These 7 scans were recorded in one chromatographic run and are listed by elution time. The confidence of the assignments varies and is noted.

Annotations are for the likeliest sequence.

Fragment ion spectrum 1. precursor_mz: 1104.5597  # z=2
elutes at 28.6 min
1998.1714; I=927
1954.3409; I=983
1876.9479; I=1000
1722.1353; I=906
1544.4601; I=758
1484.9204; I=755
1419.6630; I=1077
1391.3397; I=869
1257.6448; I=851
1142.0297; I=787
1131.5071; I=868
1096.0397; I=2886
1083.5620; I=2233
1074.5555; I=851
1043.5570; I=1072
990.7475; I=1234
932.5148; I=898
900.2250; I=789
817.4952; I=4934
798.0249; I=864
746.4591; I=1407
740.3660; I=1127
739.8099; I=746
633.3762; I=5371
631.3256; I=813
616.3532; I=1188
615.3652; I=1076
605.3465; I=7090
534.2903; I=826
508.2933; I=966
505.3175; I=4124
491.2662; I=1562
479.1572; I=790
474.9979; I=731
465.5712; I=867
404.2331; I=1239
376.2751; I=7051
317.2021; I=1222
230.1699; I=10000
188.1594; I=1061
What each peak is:
230.1699	tag ion
376.2751	y1
633.3762	y3
817.4952	y5
505.3175	y2
1096.0397	parent-NH3++
491.2662	b3
746.4591	y4
404.2331	b2
317.2021	b1
616.3532	y3-NH3
615.3652	y3-H2O
1043.5570	y7-NH3
932.5148	y6
1131.5071	b9-NH3
Sequence: [TMT6plex]-SSSRAEAN[Deamidated]DQDAIQEK[TMT6plex] - more likely than not / [TMT6plex]-SSSRAEANDQ[Deamidated]DAIQEK[TMT6plex] - less likely

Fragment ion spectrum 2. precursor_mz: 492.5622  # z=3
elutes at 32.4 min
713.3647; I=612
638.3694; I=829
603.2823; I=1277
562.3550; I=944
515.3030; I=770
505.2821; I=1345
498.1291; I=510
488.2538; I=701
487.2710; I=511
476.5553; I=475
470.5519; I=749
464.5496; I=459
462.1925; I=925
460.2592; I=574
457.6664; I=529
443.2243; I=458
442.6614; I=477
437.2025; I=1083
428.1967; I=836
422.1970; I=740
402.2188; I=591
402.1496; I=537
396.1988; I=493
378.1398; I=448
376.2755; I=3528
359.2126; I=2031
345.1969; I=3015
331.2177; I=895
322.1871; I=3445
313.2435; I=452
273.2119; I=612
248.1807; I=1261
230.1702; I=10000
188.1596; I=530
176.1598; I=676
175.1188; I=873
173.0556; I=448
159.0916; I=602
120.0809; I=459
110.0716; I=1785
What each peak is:
230.1702	tag ion
376.2755	y1
359.2126	b1
603.2823	b3
437.2025	y5++
562.3550	y2
331.2177	a1
428.1967	y5-H2O++
488.2538	b2
159.0916	immonium W
460.2592	a2
498.1291	int. SGE[Cation:Ca]W
Sequence: [TMT6plex]-EEDSGEWK[TMT6plex] plus a calcium ion in place of two protons (+37.947 Da), site not determined - highly likely

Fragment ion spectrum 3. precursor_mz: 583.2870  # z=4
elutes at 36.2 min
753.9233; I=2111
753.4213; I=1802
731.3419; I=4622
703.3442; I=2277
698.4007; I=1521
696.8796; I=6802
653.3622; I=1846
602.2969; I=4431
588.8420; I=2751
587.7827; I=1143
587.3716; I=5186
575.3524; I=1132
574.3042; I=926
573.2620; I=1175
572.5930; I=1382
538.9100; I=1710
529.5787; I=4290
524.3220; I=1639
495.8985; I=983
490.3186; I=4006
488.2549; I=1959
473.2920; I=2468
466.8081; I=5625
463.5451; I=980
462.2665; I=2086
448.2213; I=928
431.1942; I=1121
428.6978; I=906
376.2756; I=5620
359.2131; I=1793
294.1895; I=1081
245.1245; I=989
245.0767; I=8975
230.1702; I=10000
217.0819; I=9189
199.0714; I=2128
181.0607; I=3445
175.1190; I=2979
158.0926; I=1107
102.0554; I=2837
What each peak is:
230.1702	tag ion
376.2756	y1
587.3716	y3
731.3419	b4
602.2969	b3
490.3186	y2
102.0554	immonium E
473.2920	y2-NH3
703.3442	a4
488.2549	b2
359.2131	b1
698.4007	y4-H2O
587.7827	y8++
294.1895	y3++
574.3042	a3
Sequence: [TMT6plex]-EENEVSAPAPPPEEPNK[TMT6plex] with a calcium ion in place of two protons (+37.947 Da) (unlocalised) - highly likely

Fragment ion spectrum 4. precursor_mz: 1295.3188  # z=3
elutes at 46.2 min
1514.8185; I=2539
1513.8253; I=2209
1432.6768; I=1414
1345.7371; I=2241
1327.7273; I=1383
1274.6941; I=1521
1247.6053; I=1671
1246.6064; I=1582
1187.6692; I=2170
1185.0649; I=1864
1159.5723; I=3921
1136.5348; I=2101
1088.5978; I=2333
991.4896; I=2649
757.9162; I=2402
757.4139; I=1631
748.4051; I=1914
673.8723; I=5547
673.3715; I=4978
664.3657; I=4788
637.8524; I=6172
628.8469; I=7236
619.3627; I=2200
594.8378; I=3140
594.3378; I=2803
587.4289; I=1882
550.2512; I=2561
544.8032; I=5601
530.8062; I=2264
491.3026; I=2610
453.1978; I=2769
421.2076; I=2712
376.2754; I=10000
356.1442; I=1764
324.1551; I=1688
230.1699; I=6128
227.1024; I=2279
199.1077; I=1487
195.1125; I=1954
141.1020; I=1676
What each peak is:
376.2754	y1
628.8469	b7-H2O++
637.8524	b7++
230.1699	tag ion
544.8032	b5++
673.8723	b8++ isotope
673.3715	b8++
664.3657	b8-H2O++
1159.5723	y9
594.8378	b6++ isotope
594.3378	b6++
453.1978	int. PPEE
421.2076	int. PPPE
991.4896	y7
491.3026	y2
550.2512	int. PPPEE
1514.8185	b10 isotope
757.9162	b10++ isotope
1088.5978	b5
227.1024	int. PE
1345.7371	b8
1513.8253	b10
619.3627	y3
1187.6692	b6
195.1125	int. PP
748.4051	y4
587.4289	b1
356.1442	int. PEE
324.1551	int. PPE
1247.6053	y10 isotope
757.4139	b10++
1246.6064	y10
1274.6941	b7
199.1077	int. PE-CO
1432.6768	y12
1327.7273	b8-H2O
Sequence: [TMT6plex]-K[TMT6plex]EENEVSAPAPPPEEWSLGESPAGGEEQDK[TMT6plex] isolated at M+3 - highly likely
Modifications: a TMT 6/10/11-plex tag on the N-terminus, a TMT 6/10/11-plex tag on K1 and a TMT 6/10/11-plex tag on K30 | Molecular formula: C160[13C]12H265N38[15N]3O60 | Share of listed intensity explained: 93% | Cleavages seen: 14 of 29 | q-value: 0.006 | Residues whose order the peaks leave open: E2-E5, P9-A10, P11-L18, G19-E20, P22-A23, G24-E26

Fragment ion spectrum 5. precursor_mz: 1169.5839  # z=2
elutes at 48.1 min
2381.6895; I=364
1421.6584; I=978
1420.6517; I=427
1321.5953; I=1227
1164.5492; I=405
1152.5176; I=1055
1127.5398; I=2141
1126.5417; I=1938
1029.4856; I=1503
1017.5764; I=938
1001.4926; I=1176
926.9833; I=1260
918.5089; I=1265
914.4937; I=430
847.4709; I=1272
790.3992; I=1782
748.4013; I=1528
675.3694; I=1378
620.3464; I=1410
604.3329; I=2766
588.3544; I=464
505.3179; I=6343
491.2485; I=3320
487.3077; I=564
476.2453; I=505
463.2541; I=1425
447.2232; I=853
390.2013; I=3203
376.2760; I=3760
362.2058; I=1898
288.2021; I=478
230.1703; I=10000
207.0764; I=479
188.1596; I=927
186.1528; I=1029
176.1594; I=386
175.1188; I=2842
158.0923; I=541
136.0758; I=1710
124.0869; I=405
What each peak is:
230.1703	tag ion
505.3179	y2
376.2760	y1
491.2485	b2
390.2013	b1
604.3329	b3
362.2058	a1
790.3992	b5
136.0758	immonium Y
748.4013	y4
1029.4856	b8
463.2541	a2
620.3464	y3
675.3694	b4
847.4709	y5
918.5089	y6
1321.5953	b10
1001.4926	a8
1017.5764	y7
487.3077	y2-H2O
1420.6517	b11
Sequence: [TMT6plex]-C[Carbamidomethyl]TLADD[Dehydrated]AAYEVAVQDEK[TMT6plex] - highly likely
Modifications: a TMT 6/10/11-plex tag on the N-terminus, carbamidomethylation on C1, dehydration on D6 and a TMT 6/10/11-plex tag on K17 | Molecular formula: C95[13C]8H162N22[15N]2O35S | Share of listed intensity explained: 74% | Cleavages seen: 13 of 16 | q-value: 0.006 | Residues whose order the peaks leave open: D6-A8, Y9-E10

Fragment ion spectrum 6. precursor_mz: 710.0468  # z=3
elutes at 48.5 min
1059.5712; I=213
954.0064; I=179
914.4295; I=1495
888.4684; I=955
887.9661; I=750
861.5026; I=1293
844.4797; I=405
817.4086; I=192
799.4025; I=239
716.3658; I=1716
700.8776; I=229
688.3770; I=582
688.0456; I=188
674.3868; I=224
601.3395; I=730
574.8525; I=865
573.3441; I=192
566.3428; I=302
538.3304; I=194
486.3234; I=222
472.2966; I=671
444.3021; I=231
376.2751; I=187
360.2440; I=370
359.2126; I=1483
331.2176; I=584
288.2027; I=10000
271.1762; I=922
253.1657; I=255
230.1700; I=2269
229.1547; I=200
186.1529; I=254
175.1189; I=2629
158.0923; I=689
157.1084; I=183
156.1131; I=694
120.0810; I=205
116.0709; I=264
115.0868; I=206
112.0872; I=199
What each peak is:
288.2027	y2
175.1189	y1
230.1700	tag ion
716.3658	b4
914.4295	b6-CH4SO
359.2126	b1
271.1762	y2-NH3
574.8525	y7++
601.3395	b3
158.0923	y1-NH3
472.2966	b2
331.2176	a1
688.3770	parent-CH4SO+++ isotope
566.3428	y7-NH3++
799.4025	b5-CH4SO
444.3021	a2
486.3234	int. QK[TMT6plex]
120.0810	immonium F
112.0872	immonium R-NH3
573.3441	a3
688.0456	parent-CH4SO+++
157.1084	y1-H2O
Sequence: [TMT6plex]-ELEDM[Oxidation]N[Deamidated]QK[TMT6plex]LFDLR isolated at M+2 - highly likely
Modifications: a TMT 6/10/11-plex tag on the N-terminus, oxidation on M5, deamidation on N6 and a TMT 6/10/11-plex tag on K8 | Molecular formula: C87[13C]8H154N20[15N]2O30S | Share of listed intensity explained: 79% | Cleavages seen: 7 of 12 | Residues whose order the peaks leave open: M5-N6, Q7-D11

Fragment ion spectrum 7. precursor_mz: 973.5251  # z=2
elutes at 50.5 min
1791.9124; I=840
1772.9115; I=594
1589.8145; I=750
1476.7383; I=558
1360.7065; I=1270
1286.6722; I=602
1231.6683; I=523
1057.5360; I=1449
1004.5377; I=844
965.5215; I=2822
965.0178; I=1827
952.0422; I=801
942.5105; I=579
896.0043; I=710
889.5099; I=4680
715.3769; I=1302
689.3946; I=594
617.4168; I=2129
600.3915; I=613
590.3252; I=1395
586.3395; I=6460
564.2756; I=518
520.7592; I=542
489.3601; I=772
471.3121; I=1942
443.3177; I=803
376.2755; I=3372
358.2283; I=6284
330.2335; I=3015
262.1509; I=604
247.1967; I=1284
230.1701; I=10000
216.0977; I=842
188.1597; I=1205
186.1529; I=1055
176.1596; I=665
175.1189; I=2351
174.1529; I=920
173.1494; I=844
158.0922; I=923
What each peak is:
230.1701	tag ion
586.3395	b3
358.2283	b1
330.2335	a1
175.1189	y1
471.3121	b2
590.3252	y5
715.3769	b4
158.0922	y1-NH3
443.3177	a2
262.1509	y2
689.3946	y6
Sequence: [TMT6plex]-QLDEK[Succinyl]EALVSQLSR isolated at M+1 - highly likely
Modifications: a TMT 6/10/11-plex tag on the N-terminus and succinylation on K5 | Molecular formula: C80[13C]4H142N21[15N]O30 | Share of listed intensity explained: 51% | Cleavages seen: 8 of 13 | Residues whose order the peaks leave open: K5-L8, S10-L12

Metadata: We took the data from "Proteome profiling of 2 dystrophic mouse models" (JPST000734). This sample is of Mus musculus origin. The sample: strain: C57BL/6 background; material: tibialis anterior muscle; health: mixed: healthy and Duchenne muscular dystrophy models; time: 16 weeks of age; multiplexed genotypes: wild type, mdx, mdx52 (3 mice each); fraction: IEF fraction 15. Proteolytic enzyme: trypsin. MS2 spectra: HCD, acquired on Q Exactive.